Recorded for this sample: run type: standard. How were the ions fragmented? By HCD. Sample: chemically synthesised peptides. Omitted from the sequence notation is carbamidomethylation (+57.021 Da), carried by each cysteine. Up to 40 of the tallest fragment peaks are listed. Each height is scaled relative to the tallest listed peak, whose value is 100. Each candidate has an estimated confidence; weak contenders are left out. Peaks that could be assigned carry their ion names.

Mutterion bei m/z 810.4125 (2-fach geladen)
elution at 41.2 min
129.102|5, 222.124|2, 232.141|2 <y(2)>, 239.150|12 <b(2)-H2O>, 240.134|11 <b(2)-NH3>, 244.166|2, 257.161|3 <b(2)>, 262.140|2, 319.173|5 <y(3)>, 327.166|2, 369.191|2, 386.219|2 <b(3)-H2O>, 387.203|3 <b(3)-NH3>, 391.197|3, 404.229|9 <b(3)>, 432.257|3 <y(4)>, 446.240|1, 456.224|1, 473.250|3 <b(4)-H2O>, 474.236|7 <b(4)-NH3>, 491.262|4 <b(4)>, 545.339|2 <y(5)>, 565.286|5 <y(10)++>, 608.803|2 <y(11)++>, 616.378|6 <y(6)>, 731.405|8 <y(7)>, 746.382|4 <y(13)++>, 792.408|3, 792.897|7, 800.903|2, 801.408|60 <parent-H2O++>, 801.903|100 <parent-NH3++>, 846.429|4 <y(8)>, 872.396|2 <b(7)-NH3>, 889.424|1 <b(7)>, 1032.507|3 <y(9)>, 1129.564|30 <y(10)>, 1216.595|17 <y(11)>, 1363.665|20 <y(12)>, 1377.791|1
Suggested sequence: QKFSPWDDALLSGR (confident, 99%)
Formula: C73H110N20O22; Precursor mass error: +0.1 ppm; Cleavages seen: 12 of 13; Neutral mass: 1618.810 Da; Residues whose order the peaks leave open: G13-R14